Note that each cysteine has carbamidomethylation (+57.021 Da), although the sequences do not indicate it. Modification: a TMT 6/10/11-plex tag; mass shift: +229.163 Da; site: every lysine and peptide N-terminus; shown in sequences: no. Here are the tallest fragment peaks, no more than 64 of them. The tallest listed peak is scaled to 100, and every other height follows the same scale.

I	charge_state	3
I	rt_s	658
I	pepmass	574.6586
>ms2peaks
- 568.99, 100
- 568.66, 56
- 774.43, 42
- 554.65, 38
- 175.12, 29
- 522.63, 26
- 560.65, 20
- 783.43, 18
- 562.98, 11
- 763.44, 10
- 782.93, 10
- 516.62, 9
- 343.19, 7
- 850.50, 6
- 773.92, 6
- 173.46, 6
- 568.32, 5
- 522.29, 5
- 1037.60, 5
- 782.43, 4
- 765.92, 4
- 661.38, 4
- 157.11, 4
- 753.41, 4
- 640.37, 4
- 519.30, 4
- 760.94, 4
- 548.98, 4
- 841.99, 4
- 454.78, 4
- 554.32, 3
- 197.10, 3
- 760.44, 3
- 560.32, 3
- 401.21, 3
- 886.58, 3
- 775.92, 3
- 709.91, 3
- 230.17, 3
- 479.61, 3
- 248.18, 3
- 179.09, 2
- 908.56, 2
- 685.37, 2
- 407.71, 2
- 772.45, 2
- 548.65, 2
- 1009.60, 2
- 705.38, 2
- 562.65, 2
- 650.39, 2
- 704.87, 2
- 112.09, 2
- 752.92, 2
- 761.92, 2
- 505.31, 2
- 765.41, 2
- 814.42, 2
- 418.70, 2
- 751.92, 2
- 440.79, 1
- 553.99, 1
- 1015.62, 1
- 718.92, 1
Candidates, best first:
1. GKLEEQRPER plus a sodium ion in place of a proton (+21.982 Da), site not determined	80%
Observed mass: 1720.954 Da
Labelled peaks:
112.09 → immonium R-NH3
157.11 → y1-H2O
175.12 → y1
230.17 → intact tag
343.19 → y5 2+
401.21 → y3
407.71 → y6 2+
454.78 → b4 2+
519.30 → b5 2+
568.66 → prec-H2O 3+
568.99 → prec-NH3 3+
661.38 → b7 2+
685.37 → y5
709.91 → b8 2+
765.92 → b9-NH3 2+
774.43 → b9 2+
814.42 → y6
908.56 → b4
1037.60 → b5

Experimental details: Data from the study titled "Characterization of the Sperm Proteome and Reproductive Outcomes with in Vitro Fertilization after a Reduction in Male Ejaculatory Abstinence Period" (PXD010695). Organism(s): Homo sapiens. Experimental condition: material: sperm from semen; clinical group: normal. Enzymatic digestion was performed using trypsin. MS/MS on Orbitrap Fusion, fragmentation by HCD.